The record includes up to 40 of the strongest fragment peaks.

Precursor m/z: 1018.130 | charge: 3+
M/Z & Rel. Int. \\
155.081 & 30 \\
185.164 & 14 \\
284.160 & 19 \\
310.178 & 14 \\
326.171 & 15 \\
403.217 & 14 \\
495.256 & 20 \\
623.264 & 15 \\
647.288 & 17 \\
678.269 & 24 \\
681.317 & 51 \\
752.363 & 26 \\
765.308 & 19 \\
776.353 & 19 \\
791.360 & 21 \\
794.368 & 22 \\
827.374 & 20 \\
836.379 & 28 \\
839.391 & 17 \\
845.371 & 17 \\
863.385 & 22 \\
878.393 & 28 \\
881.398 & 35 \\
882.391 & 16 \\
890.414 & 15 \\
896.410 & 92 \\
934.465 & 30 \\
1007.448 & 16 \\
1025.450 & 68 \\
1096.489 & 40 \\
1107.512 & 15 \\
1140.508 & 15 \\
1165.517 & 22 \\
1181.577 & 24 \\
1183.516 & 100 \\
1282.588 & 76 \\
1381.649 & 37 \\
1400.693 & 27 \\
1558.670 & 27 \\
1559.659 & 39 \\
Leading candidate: TSLTEDFSPESSYNIVVSAEGSAGENAYK (prob. 0.99)
Mods: none
Calculated monoisotopic mass: 3051.3833 Da
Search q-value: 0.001
Measured neutral mass: 3051.368 Da
Residues whose order the peaks leave open: T1-T4, E5-D6, P9-N14, G24-E25, N26-A27, Y28-K29
Peaks accounted for: 284.16 b3-H2O, 310.18 y2, 403.22 b4, 495.26 y4, 647.29 b6, 678.27 internal PESSYN, 681.32 y6, 752.36 y7, 776.35 b7-H2O, 794.37 b7, 839.39 y8, 863.39 b8-H2O, 878.39 y9-H2O, 881.40 b8, 896.41 y9, 1007.45 y10-H2O, 1025.45 y10, 1096.49 y11, 1165.52 y12-H2O, 1183.52 y12, 1282.59 y13, 1381.65 y14, 1558.67 b14

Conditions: The analysed material came from Nicotiana benthamiana. Digestion enzyme: trypsin. Which instrument and fragmentation? Q Exactive and HCD.